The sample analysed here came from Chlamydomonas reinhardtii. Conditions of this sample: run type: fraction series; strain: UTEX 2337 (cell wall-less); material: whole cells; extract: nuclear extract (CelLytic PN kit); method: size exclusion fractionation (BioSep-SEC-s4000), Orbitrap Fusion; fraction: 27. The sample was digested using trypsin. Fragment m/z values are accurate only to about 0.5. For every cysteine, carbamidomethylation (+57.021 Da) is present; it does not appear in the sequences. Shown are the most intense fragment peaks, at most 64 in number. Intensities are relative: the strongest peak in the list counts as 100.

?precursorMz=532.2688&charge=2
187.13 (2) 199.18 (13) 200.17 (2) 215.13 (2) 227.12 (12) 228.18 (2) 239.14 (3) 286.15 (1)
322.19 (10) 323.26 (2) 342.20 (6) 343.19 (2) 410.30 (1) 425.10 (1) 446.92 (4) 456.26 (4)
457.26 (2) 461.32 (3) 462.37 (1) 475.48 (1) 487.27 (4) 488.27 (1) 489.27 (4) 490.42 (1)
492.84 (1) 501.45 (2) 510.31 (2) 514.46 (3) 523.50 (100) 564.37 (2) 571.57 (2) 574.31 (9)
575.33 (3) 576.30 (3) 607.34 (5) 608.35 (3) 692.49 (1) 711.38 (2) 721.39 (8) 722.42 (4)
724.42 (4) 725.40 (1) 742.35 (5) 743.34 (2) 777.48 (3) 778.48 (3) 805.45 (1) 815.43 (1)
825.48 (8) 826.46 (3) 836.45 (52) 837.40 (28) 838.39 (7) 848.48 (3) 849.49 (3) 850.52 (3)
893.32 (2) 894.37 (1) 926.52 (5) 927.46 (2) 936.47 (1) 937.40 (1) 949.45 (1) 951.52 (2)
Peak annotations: 322.19 is y2, 825.48 is y6, 926.52 is y7, 239.14 is b2, 742.35 is b6, 724.42 is b6-H2O, 523.50 is parent-H2O++, 743.34 is b6 13C, 826.46 is y6 13C, 927.46 is y7 13C
ID: HTNFLEFR
Assignment confidence: confident
Modifications: none | Calculated monoisotopic mass: 1062.5247 Da | Error: -1.5 ppm | Bonds covered: 3 of 7 | Protein match: AP complex subunit sigma (CHLRE_07g324600v5, A8I7J8) | Residues: 46-53 | Taxon: Chlamydomonas reinhardtii | Neutral mass: 1062.523 Da | Residues the ladder does not order: N3-E6, F7-R8